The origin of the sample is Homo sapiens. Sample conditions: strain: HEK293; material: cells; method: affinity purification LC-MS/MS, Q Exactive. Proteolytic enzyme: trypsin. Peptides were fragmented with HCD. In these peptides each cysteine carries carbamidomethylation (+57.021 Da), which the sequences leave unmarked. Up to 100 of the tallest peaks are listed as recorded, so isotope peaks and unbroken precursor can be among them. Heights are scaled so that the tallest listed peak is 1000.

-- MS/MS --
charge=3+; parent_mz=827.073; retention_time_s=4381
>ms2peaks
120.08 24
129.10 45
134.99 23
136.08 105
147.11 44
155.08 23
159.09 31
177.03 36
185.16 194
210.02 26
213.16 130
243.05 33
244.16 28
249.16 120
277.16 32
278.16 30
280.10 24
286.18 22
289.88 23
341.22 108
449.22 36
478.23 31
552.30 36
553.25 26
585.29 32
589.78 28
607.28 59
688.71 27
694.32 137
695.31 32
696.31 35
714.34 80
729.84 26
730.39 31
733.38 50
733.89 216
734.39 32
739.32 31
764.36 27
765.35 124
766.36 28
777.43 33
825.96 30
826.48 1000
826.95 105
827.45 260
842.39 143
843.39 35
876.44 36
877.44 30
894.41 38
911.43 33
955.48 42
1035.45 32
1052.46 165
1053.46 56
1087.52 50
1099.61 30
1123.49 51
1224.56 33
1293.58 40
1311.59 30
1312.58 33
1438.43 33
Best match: VIPATDLSEQISTAGTEASGTGNMK isolated at M+1 - 90%
PTMs: none; Formula: C102H172N28O41S; Monoisotopic mass: 2477.1955 Da; Matched intensity: 29%; Protein's organism: Homo sapiens; Observed mass: 2478.197 Da (M+1 peak)
Peak annotations: 129.10 -> y1-H2O, 147.11 -> y1, 185.16 -> a2, 213.16 -> b2, 449.22 -> y4, 553.25 -> y12-H2O++, 585.29 -> int(PATDLS), 607.28 -> y6, 694.32 -> y7, 695.31 -> y7 M+1, 765.35 -> y8, 766.36 -> y8 M+1, 894.41 -> y9, 1035.45 -> y11-NH3, 1052.46 -> y11, 1053.46 -> y11 M+1, 1123.49 -> y12, 1224.56 -> y13, 1293.58 -> y14-H2O, 1311.59 -> y14